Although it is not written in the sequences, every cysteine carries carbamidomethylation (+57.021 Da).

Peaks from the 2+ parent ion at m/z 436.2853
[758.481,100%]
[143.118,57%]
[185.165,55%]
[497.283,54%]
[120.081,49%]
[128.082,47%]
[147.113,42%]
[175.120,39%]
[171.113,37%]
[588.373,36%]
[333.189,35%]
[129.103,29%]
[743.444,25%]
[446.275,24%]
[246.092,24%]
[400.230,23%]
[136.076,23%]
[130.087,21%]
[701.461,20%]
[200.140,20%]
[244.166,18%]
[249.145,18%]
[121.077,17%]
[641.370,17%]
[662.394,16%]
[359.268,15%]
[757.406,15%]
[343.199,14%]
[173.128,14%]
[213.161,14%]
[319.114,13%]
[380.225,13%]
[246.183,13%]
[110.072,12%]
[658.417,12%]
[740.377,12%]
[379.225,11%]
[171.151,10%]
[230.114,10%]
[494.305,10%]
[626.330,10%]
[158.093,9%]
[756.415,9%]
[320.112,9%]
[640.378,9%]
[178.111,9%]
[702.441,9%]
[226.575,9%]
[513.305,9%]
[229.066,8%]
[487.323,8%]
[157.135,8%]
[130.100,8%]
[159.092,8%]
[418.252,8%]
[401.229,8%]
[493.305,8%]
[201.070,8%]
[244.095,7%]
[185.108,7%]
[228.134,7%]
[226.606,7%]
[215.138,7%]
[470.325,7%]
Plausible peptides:
- LGLTQLVK (prob. 0.99)
Modified residues: none
Theoretical neutral mass: 870.5539 Da
Precursor mass error: +2.5 ppm
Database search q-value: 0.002
Annotated peaks:
129.10: y1-H2O
130.09: y1-NH3
143.12: a2
147.11: y1
171.11: b2
244.17: y4 2+
246.18: y2
343.20: int(LTQ)
359.27: y3
487.32: y4
513.31: b5
588.37: y5
701.46: y6
758.48: y7

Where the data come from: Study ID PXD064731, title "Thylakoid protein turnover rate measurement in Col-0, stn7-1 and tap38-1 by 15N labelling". Source species: Arabidopsis thaliana. Sample details: strain: Col-0; genotype: wild type; treatment: 15N metabolic labelling. Digest: trypsin. Instrument: Orbitrap Exploris 240 (fragmentation by HCD).